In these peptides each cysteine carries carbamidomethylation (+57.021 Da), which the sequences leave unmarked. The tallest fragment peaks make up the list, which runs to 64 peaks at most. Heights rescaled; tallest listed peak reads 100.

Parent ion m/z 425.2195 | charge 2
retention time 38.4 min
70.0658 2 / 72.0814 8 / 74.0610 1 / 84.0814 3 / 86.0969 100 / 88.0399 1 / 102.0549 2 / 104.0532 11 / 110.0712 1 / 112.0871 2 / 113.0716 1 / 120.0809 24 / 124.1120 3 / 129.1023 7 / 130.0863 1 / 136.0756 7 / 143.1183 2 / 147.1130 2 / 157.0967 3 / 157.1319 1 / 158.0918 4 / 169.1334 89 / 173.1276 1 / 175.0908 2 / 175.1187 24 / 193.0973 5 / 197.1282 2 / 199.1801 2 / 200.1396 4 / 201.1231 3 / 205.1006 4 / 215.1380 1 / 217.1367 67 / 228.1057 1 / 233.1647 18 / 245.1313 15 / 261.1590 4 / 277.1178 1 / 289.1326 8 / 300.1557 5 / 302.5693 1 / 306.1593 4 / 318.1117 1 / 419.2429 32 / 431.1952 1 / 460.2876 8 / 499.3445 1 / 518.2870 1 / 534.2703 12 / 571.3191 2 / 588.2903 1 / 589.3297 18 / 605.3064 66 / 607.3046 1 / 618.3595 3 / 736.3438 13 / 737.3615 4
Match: LMADIMR (prob. 99%)
Mods: none
Elemental formula: C35H64N10O10S2
Theoretical neutral mass: 848.4248 Da
Mass error: -0.5 ppm
Matched intensity: 60%
Bonds covered: 6 of 6
Source protein: Succinate--CoA ligase [ADP-forming] subunit alpha (sucD, Q0RRJ9)
Location: 282-288
Measured neutral mass: 848.424 Da
Explained peaks: 175.1187 is y1 | 306.1593 is y2 | 419.2429 is y3 | 534.2703 is y4 | 605.3064 is y5 | 736.3438 is y6 | 245.1313 is b2 | 431.1952 is b4 | 158.0918 is y1-17 | 289.1326 is y2-17 | 217.1367 is a2 | 300.1557 is internal-ADI | 318.1117 is internal-MAD | 86.0969 is immonium L/I | 88.0399 is immonium D | 104.0532 is immonium M | 112.0871 is immonium R-17

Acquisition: The sample material stems from Frankia alni. The sample: strain: ACN14a. The peptides come from proteins digested with trypsin. The measurements were made on Q Exactive HF.